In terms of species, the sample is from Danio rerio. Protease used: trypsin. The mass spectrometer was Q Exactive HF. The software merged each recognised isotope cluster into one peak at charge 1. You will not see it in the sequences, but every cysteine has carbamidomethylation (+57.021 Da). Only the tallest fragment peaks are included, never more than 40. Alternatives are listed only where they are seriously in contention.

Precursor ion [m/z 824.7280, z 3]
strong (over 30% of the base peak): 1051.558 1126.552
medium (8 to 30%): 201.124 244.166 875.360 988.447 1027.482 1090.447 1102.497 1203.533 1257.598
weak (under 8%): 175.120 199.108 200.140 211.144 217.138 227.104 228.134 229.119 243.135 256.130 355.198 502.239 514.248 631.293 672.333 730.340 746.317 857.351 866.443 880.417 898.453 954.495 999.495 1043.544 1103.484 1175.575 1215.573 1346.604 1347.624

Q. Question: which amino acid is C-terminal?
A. Lysine, i.e. K.

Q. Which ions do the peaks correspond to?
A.
244.17  y2 +PK
631.29  y5 +EEE
746.32  y6 +D
875.36  y7 +E
988.45  y8 +L
1102.50  y9 +N
1215.57  y10 +I
1346.60  y11 +M
229.12  b2 +DI
880.42  b8
1027.48  b9 +F
514.25  b9^2+
1126.55  b10 +V
1257.60  b11 +M
355.20  y3-18
857.35  y7-18
201.12  a2
999.50  a9
199.11  internal EP-28
200.14  internal IN-28
227.10  internal EP
228.13  internal IN
243.14  internal EL

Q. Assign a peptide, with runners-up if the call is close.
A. DISELAHNFVMINLEDEEEPK
Conf.: 0.99
Competing matches: n/a

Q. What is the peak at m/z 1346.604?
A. You are looking at y11 at m/z 1346.604, which corresponds to the last 11 residues (MINLEDEEEPK), charge 1+.

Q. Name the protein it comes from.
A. Thioredoxin domain-containing protein 12 (txndc12, Q503D8), residues 81 to 101.